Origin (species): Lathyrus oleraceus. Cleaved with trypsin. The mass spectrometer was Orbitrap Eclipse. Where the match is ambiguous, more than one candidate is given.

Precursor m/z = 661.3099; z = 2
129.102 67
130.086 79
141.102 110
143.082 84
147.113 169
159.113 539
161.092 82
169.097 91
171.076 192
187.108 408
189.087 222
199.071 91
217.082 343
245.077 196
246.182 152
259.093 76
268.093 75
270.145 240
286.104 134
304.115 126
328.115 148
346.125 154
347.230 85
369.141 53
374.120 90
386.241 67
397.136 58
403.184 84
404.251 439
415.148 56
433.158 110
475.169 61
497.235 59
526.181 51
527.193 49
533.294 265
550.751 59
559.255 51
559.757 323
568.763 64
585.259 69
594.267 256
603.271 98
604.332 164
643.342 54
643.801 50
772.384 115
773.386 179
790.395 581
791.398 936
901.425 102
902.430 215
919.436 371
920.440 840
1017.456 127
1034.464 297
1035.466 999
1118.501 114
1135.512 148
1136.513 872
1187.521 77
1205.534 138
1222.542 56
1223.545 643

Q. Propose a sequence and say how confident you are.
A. VSTDEEGAEGTVK, probability 99%

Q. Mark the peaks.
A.
y1-H2O 129.102
y1-NH3 130.086
y1 147.113
a2 159.113
internal ST-CO 161.092
b2-H2O 169.097
internal ST-H2O 171.076
b2 187.108
internal ST 189.087
internal TD-H2O 199.071
internal TD 217.082
internal DE 245.077
y2 246.182
internal EE 259.093
b3-H2O 270.145
internal STD-H2O 286.104
internal STD 304.115
internal TDE-H2O 328.115
internal TDE 346.125
y3 347.230
internal DEE 374.120
y4-H2O 386.241
b4 403.184
y4 404.251
internal STDE 433.158
internal TDEE 475.169
y5 533.294
y11-H2O^2+ 559.255
y6 604.332
y7-H2O 643.342
y8-H2O 772.384
y8 790.395
y9-H2O 901.425
y9 919.436
y10 1034.464
y11 1135.512
y12 1222.542

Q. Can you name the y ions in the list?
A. y1, y2, y3, y4, y5, y6, y8, y9, y10, y11 and y12.

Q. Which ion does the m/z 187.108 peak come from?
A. m/z: 187.108 | Ion: b2 | Description: the first 2 residues (VS), charge 1+

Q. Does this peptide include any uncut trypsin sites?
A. No, none.